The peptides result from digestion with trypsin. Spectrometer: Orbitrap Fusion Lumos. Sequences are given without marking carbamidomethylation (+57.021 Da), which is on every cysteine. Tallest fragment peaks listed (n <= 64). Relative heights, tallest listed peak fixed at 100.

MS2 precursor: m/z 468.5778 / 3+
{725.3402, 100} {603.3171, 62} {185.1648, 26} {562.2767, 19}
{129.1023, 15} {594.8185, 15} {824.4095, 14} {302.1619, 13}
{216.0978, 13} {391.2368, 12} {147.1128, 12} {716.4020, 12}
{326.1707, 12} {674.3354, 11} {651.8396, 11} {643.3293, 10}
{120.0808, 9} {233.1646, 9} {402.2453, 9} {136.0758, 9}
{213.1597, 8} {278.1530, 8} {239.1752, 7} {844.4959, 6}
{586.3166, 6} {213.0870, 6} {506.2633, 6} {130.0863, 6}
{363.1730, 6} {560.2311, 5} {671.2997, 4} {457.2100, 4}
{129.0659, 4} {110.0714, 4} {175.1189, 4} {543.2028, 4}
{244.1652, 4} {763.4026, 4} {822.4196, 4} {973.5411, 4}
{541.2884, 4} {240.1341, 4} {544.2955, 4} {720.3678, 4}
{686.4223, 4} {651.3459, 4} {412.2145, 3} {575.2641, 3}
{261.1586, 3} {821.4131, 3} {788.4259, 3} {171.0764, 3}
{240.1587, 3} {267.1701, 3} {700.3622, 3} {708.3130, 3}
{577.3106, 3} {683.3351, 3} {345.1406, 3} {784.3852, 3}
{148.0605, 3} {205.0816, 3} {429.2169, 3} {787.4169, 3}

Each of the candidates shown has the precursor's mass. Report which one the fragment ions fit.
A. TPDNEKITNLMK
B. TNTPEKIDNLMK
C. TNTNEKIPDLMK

It is C, TNTNEKIPDLMK. b and y ions that find a matching peak: 5 for A, 7 for B and 14 for C.

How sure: 99%
Annotated peaks: y1-H2O (129.1023); y1-NH3 (130.0863); y1 (147.1128); b2 (216.0978); y2 (278.1530); y5 2+ (302.1619); internal IPD (326.1707); internal TNE (345.1406); y3 (391.2368); internal PDLM (457.2100); y4 (506.2633); b5-NH3 (543.2028); y9 2+ (544.2955); b5 (560.2311); y10 2+ (594.8185); y5 (603.3171); y11-NH3 2+ (643.3293); y11 2+ (651.8396); b6-NH3 (671.2997); y6 (716.4020); b7-NH3 (784.3852); y7 (844.4959); y8 (973.5411)